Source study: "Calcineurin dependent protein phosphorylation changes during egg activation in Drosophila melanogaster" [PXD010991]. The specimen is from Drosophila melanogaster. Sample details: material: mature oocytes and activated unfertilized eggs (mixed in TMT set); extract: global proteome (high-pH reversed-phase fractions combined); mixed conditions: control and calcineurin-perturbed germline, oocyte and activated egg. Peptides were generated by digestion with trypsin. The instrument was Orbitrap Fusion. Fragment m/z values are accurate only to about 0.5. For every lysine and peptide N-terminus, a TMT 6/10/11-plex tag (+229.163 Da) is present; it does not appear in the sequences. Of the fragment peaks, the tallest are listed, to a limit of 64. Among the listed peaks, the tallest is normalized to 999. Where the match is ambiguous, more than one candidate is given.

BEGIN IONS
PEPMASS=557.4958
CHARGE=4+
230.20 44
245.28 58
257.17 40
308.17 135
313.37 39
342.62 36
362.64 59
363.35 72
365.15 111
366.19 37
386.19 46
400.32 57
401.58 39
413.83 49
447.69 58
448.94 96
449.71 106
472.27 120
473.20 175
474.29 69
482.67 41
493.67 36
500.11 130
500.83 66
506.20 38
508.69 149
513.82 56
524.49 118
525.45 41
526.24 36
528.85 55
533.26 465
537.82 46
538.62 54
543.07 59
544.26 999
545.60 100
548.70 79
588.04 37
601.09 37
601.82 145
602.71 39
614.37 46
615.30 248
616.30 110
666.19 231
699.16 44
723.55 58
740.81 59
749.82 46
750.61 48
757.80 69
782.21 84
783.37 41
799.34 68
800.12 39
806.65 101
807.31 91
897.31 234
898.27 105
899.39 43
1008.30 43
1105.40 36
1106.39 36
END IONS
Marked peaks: 544.26 b4, 533.26 parent-H3PO4++++, 615.30 b5 or y5, 897.31 y7, 666.19 b9++, 473.20 b3, 601.82 b8++, 308.17 y5++ or b5++, 500.11 y4, 365.15 b6++, 898.27 y7 M+1, 806.65 y11++ or b11++, 782.21 y6, 474.29 b3 M+1, 799.34 y7-H3PO4, 400.32 y7-H3PO4++, 513.82 y8++, 749.82 y10++, 386.19 y3, 1008.30 y8-H2O, 783.37 y6 M+1, 257.17 y2, 342.62 y6-H3PO4++
Best hit: AGDAANKDEDS[Phospho]DNETH [secure]
Mods: phosphorylation on S11
Monoisotopic mass: 2225.9480 Da
Precursor mass error: +2.8 ppm
Bond coverage: 9 of 15
Organism: Drosophila melanogaster
Observed mass: 2225.954 Da
Order not shown by the fragments: A1-D3, A5-N6, K7-D8, S11-D12, T15-H16